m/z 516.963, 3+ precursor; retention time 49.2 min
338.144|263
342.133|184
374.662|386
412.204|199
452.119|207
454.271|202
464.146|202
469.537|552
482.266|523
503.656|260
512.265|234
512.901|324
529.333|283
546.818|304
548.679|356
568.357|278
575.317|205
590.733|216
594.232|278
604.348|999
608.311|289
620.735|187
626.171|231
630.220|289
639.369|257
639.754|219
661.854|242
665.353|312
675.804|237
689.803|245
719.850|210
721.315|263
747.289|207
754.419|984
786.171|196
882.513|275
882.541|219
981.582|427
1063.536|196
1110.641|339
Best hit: LIDPEVKPWQPVK
Est. probability: 0.99
Modifications: none; Molecular formula: C74H117N17O19; Theoretical neutral mass: 1547.8712 Da; Matched intensity: 18%; Bond coverage: 4 of 12; Neutral mass: 1547.867 Da; Residues whose order the peaks leave open: D3-E5, P8-K13
Assignments: 754.419 (y6), 981.582 (y8), 608.311 (int(PWQPV)), 882.513 (y7), 661.854 (y11 2+)

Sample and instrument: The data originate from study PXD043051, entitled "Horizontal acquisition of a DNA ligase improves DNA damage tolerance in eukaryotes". Sample source (organism): Adineta vaga. The sample: material: whole animal soluble protein extract. For digestion, trypsin was used. Run on timsTOF Pro.